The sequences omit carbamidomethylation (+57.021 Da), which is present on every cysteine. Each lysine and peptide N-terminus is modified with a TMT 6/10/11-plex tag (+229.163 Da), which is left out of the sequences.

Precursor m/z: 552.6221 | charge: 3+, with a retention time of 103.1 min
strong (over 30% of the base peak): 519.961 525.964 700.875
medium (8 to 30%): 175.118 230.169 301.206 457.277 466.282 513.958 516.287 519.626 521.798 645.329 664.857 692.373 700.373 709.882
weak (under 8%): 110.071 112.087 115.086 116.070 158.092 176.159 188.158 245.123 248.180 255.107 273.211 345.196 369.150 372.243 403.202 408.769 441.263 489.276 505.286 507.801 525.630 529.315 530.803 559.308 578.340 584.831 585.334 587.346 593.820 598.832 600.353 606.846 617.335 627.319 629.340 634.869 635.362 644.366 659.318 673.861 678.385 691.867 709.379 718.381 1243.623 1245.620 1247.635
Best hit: AAS[Phospho]KDELGGNR
Chance of being right: 99%
Modifications: phosphorylation on S3
Error: -0.0 ppm
Matched intensity: 47%
Bond coverage: 7 of 10
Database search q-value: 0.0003
Protein match: PAS domain-containing protein (CHLRE_05g233650v5, A0A2K3DRY5)
Location: 1082-1092
Residues the ladder does not order: K4-D5, G8-N10
Fragment assignments: 112.087 (imm R-NH3) | 158.092 (y1-NH3) | 175.118 (y1) | 230.169 (tag ion) | 273.211 (a1) | 301.206 (b1) | 372.243 (b2) | 403.202 (y4) | 441.263 (b3-H3PO4) | 457.277 (b5-H3PO4 2+) | 516.287 (y5) | 519.961 (p-H3PO4 3+) | 521.798 (b6-H3PO4 2+) | 559.308 (y8 2+) | 578.340 (b7-H3PO4 2+) | 593.820 (y9-H3PO4 2+) | 606.846 (b8-H3PO4 2+) | 629.340 (y10-H3PO4 2+) | 635.362 (b9-H3PO4 2+) | 645.329 (y6)

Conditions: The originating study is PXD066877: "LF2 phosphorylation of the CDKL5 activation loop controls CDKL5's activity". The sample is from Chlamydomonas reinhardtii. Sample details: method: TMT 6-plex, Q Exactive Plus. Digestion: trypsin. Fragmentation technique: HCD.